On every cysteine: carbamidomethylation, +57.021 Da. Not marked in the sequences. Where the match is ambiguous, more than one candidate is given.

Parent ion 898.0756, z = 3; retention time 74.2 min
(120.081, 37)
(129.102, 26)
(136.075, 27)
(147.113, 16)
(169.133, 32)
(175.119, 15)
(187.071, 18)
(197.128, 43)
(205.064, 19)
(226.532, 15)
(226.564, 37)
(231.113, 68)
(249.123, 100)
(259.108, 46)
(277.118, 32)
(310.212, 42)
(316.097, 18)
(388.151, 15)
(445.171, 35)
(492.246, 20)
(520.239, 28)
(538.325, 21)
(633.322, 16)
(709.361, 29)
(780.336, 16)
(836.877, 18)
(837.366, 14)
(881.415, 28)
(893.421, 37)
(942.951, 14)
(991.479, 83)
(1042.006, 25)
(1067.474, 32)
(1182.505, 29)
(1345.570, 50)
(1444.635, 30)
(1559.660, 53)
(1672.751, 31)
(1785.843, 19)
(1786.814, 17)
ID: EFEGM(ox)TPVLIDVYDQ(deam)NDNRYEK, probability 55%; or EFEGM(ox)TPVLIDVYDQN(deam)DNRYEK, probability 40%
Too few site-determining ions to place the modification firmly.
Marked peaks (best match):
(120.081, 37) Imm-F
(129.102, 26) y1-H2O
(136.075, 27) Imm-Y
(147.113, 16) y1
(169.133, 32) internal PV-CO
(175.119, 15) n/a
(187.071, 18) internal EG
(197.128, 43) internal PV
(205.064, 19) internal GM(ox)
(226.532, 15) n/a
(226.564, 37) n/a
(231.113, 68) n/a
(249.123, 100) a2
(259.108, 46) b2-H2O
(277.118, 32) b2
(310.212, 42) internal PVL
(316.097, 18) n/a
(388.151, 15) b3-H2O
(445.171, 35) b4-H2O
(492.246, 20) n/a
(520.239, 28) n/a
(538.325, 21) internal PVLID
(633.322, 16) n/a
(709.361, 29) y5
(780.336, 16) y12^2+
(836.877, 18) y13^2+
(837.366, 14) n/a
(881.415, 28) n/a
(893.421, 37) y14^2+
(942.951, 14) y15^2+
(991.479, 83) y16^2+
(1042.006, 25) y17^2+
(1067.474, 32) y8
(1182.505, 29) y9
(1345.570, 50) y10
(1444.635, 30) y11
(1559.660, 53) y12
(1672.751, 31) y13
(1785.843, 19) y14
(1786.814, 17) n/a

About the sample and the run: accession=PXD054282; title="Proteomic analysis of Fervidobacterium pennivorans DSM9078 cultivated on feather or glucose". This sample is of Fervidobacterium pennivorans DSM 9078 origin. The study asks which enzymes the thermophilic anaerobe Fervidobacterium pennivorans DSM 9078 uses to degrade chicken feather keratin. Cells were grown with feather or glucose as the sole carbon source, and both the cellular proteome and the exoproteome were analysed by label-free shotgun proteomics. Sample conditions: strain: DSM 9078; genome: CP003260. The sample was digested using trypsin. Spectra from Orbitrap Exploris 480.